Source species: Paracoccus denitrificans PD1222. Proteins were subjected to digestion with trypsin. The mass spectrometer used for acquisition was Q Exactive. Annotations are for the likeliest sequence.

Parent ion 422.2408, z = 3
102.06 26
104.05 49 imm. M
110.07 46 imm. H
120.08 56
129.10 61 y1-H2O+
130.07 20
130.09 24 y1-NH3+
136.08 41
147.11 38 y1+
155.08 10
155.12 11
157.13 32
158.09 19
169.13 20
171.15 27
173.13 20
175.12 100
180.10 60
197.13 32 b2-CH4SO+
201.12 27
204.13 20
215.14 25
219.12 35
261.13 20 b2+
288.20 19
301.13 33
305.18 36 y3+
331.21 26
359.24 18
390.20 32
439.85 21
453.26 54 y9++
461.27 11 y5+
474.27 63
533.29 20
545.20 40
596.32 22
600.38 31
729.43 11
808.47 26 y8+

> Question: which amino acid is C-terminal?
The residue is lysine (K).

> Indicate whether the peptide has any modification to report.
Yes, record oxidation on M2.

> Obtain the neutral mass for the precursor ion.
Computed: 1263.701 Da. Method: (m/z − 1.00728) × 3.

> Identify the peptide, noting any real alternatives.
IM[+15.9949]VPPHIGVGTK
Conf.: confident, 99%

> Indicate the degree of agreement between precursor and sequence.
The mass error is -0.3 ppm, as the calculated m/z is 422.2409.

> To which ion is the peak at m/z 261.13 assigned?
The ion b2+ gives the peak at m/z 261.13; it corresponds to the first 2 residues (IM), charge 1+.

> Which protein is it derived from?
Elongation factor P (efp, A1B2K8), residues 180 to 191.

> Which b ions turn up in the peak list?
b2.